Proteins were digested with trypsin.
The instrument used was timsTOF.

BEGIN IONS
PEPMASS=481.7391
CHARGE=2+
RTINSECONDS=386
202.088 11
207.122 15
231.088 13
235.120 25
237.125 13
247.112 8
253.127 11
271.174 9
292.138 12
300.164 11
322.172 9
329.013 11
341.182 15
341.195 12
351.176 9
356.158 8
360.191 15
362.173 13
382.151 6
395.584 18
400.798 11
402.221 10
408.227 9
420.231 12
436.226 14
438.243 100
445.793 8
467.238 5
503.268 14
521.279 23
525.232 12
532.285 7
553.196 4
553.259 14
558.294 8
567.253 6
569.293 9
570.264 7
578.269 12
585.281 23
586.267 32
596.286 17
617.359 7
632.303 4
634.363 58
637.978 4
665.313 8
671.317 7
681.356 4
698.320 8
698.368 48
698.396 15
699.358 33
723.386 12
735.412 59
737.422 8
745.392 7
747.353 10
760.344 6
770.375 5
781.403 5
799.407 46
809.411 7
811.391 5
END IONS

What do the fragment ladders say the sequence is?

Taking the precursor at m/z 481.7391 with its charge of 2+, we get a neutral mass of 961.464 Da.

Starting from water plus a proton (19.018), the y series reads from the C-terminus:
y ion 341.195: +322.177 = a gap, not read here
y ion 438.243: +97.048 = P
y ion 585.281: +147.038 = M(+15.99)
y ion 698.368: +113.087 = L/I
y ion 799.407: +101.039 = T
Mass difference, last y ion to MH+: 163.06 = Y

That gives YTLM(ox)P{322.177}; these steps do not settle the rest. Each L may be isoleucine.

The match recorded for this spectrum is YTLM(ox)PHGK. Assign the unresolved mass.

322.177 = HGK (calculated 322.175)
Its calculated mass is 961.469 Da, and the precursor gives 961.464.

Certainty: confident, 99%
Interpreted peaks:
* 341.195 = y3
* 438.243 = y4
* 585.281 = y5
* 698.368 = y6
* 799.407 = y7
* 525.232 = b4
* 420.231 = y4-H2O
* 521.279 = y5-CH4SO
* 634.363 = y6-CH4SO
* 735.412 = y7-CH4SO
* 781.403 = y7-H2O
* 247.112 = b2-H2O
* 360.191 = b3-H2O
* 558.294 = b5-CH4SO
* 237.125 = a2
* 292.138 = PHG internal
* 362.173 = TLM(ox) internal
* 382.151 = M(ox)PH internal